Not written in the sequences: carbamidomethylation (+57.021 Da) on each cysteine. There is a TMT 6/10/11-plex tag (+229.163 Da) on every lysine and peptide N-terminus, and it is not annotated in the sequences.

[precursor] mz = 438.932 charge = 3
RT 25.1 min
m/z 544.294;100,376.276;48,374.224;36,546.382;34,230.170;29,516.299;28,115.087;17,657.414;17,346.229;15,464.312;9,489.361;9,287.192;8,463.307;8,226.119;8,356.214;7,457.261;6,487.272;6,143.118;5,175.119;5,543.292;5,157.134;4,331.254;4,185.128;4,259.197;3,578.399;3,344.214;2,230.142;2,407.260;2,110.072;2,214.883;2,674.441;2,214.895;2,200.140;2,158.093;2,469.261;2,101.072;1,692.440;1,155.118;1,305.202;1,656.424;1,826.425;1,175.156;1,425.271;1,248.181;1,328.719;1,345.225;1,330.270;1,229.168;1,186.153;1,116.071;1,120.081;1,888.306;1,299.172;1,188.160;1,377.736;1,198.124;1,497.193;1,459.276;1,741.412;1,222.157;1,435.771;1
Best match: GSP[Oxidation]GPQGIK
How sure: 0.90
Modified residues: oxidation on P3
Molecular formula: C52[13C]8H101N13[15N]2O17
Share of listed intensity explained: 77%
Protein: Collagen alpha-1(III) chain (Col3a1, P08121)
Order not fixed by the main ion series: none
Peak identities:
Imm-Q: 101.072
internal PQ-CO: 198.124
internal PQ: 226.119
tag ion: 230.170
a1: 259.197
b1: 287.192
internal QGI: 299.172
a2: 346.229
b2-H2O: 356.214
b2: 374.224
y1: 376.276
y5-NH3++: 377.736
a3: 459.276
b3-H2O: 469.261
b3: 487.272
y2: 489.361
a4: 516.299
b4: 544.294
y3: 546.382
y4-NH3: 657.414
y4: 674.441
b7: 826.425

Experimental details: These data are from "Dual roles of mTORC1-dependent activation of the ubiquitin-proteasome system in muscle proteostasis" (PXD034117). Biological source: Mus musculus. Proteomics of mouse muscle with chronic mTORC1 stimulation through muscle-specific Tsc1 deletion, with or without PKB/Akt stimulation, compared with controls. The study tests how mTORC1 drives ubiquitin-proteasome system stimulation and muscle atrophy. Sample details: material: skeletal muscle. The protein sample was treated with trypsin for digestion. Spectra from Q Exactive HF.